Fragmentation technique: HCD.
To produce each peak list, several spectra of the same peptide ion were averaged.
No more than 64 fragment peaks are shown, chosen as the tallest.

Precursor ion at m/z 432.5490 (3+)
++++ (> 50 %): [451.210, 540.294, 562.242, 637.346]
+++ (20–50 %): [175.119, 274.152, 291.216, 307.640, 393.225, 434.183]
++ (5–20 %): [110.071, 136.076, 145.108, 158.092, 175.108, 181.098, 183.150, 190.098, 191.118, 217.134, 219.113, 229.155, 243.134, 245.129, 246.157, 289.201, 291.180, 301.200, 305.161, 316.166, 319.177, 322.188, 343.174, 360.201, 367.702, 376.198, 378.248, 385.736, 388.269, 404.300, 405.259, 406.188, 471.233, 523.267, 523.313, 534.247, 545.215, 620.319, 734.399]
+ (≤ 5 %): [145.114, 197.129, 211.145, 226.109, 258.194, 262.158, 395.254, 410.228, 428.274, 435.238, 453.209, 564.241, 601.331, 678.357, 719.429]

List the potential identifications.
(itraq4)-EC(cam)QPPFAFR (0.99)

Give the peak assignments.
145.108 -> whole tag, 158.092 -> y1-NH3, 175.119 -> y1, 191.118 -> int FA-CO, 217.134 -> int PF-CO, 219.113 -> int FA, 245.129 -> int PF, 246.157 -> a1, 274.152 -> b1, 305.161 -> y2-NH3, 316.166 -> int PFA, 319.177 -> y5^2, 322.188 -> y2, 367.702 -> y6^2, 376.198 -> y3-NH3, 393.225 -> y3, 406.188 -> a2, 434.183 -> b2, 523.267 -> y4-NH3, 534.247 -> a3, 540.294 -> y4, 545.215 -> b3-NH3, 562.242 -> b3, 620.319 -> y5-NH3, 637.346 -> y5, 734.399 -> y6

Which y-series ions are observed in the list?
y1, y2, y3, y4, y5 and y6.